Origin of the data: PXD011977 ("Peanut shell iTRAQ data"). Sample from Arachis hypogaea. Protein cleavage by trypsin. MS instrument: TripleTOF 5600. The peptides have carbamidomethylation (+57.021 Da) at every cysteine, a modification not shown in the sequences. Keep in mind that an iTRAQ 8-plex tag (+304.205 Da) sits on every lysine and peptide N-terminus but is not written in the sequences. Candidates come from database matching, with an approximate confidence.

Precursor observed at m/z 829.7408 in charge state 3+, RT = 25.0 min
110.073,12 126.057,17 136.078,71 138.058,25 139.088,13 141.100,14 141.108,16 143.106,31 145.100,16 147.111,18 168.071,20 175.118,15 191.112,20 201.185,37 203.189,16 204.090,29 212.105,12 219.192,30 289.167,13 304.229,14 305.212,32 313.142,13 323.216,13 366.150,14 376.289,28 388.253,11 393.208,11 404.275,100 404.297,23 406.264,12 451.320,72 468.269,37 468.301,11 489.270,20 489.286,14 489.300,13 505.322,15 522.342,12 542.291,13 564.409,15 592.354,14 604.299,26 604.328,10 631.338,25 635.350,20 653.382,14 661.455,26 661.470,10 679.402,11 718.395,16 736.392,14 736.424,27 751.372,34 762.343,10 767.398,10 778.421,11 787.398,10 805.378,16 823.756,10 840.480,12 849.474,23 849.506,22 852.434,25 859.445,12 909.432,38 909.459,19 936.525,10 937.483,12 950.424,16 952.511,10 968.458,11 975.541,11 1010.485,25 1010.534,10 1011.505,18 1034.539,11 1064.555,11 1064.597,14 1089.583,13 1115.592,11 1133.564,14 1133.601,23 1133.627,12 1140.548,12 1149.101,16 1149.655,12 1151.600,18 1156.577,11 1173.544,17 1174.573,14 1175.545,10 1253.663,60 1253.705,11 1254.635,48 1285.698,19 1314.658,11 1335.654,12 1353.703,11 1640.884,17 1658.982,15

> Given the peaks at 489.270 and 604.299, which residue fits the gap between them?
The gap comes to 115.029. The residue that fits is asparagine (N) with deamidation, residue mass 115.027.

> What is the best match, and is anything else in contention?
TVSSGISGASYYTGTFN(deam)TVNR [95%]

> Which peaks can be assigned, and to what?
  136.08 Imm-Y
  175.12 y1+
  289.17 y2+
  305.21 intact tag
  406.26 b1+
  489.27 y4+
  505.32 b2+
  592.35 b3+
  604.30 y5+
  679.40 b4+
  718.40 b5-H2O+
  736.42 b5+
  751.37 y6+
  823.76 precursor-H2O+++
  849.51 b6+
  852.43 y7+
  909.43 y8+
  936.53 b7+
  975.54 b8-H2O+
  1010.49 y9+
  1064.60 b9+
  1133.60 b10-H2O+
  1151.60 b10+
  1173.54 y10+

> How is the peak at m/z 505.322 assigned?
Identity of m/z 505.322: b2+ - the first 2 residues (TV), charge 1+.

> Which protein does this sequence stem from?
Photosynthesis system II assembly factor Ycf48/Hcf136-like domain-containing protein (Ahy_B03g067815, A0A445A7Z3), residues 247 to 267; the same sequence is also encoded elsewhere (other genes: 1).

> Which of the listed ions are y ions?
y1, y2, y4, y5, y6, y7, y8, y9 and y10.

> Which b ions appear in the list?
b1, b2, b3, b4, b5, b6, b7, b9 and b10.